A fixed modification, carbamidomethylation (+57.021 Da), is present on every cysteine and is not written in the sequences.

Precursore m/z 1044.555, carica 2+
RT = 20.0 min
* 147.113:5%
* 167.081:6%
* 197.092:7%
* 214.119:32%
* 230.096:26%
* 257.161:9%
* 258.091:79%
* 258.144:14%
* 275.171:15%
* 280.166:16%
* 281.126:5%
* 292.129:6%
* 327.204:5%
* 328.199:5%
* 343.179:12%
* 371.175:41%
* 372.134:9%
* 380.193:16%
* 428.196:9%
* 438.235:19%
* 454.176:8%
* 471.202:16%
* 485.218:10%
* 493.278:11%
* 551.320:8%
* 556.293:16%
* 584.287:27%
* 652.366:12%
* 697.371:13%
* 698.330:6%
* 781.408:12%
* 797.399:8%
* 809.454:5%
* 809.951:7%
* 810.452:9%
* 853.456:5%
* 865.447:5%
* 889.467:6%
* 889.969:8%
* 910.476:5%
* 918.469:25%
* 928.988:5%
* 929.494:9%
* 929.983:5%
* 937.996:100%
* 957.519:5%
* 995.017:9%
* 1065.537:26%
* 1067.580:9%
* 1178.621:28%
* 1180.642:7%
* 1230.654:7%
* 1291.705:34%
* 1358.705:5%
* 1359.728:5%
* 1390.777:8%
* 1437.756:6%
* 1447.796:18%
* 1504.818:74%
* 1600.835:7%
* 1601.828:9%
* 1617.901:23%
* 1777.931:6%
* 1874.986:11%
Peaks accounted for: 147.11 -> y1 | 275.17 -> y2 | 438.24 -> y3 | 551.32 -> y4 | 652.37 -> y5 | 781.41 -> y6 | 918.47 -> y7 | 1065.54 -> y8 | 1178.62 -> y9 | 1291.71 -> y10 | 1390.78 -> y11 | 1447.80 -> y12 | 1504.82 -> y13 | 1617.90 -> y14 | 809.45 -> y14++ | 1777.93 -> y15 | 889.47 -> y15++ | 1874.99 -> y16 | 938.00 -> y16++ | 995.02 -> y17++ | 214.12 -> b2 | 471.20 -> b4 | 584.29 -> b5 | 698.33 -> b7 | 797.40 -> b8 | 910.48 -> b9 | 257.16 -> y2-H2O | 258.14 -> y2-NH3 | 928.99 -> y16-H2O++ | 197.09 -> b2-NH3 | 454.18 -> b4-NH3 | 556.29 -> a5 | 230.10 -> int(PC-CO) | 258.09 -> int(PC) | 292.13 -> int(YQ) | 327.20 -> int(IGGV) | 371.18 -> int(PCI) | 372.13 -> int(NPC) | 428.20 -> int(PCIG) | 485.22 -> int(NPCI) | 809.95 -> y14++ 13C | 810.45 -> y14++ 13C2 | 889.97 -> y15++ 13C | 929.49 -> y16-H2O++ 13C
Interpretation: VNPCIGGVILFHETLYQK
Chance of being right: 99%
Competing matches: none in contention
PTMs: only the fixed ones | Elemental formula: C96H150N24O26S | Matched intensity: 84% | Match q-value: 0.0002 | Observed mass: 2087.095 Da | Order not shown by the fragments: none

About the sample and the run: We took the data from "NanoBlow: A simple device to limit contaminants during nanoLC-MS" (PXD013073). The sample was obtained from Mus musculus. Recorded for this sample: material: brain tryptic digest; dose: 500 ng peptide injected. The protease used was trypsin. MS/MS on Q Exactive, fragmentation by HCD.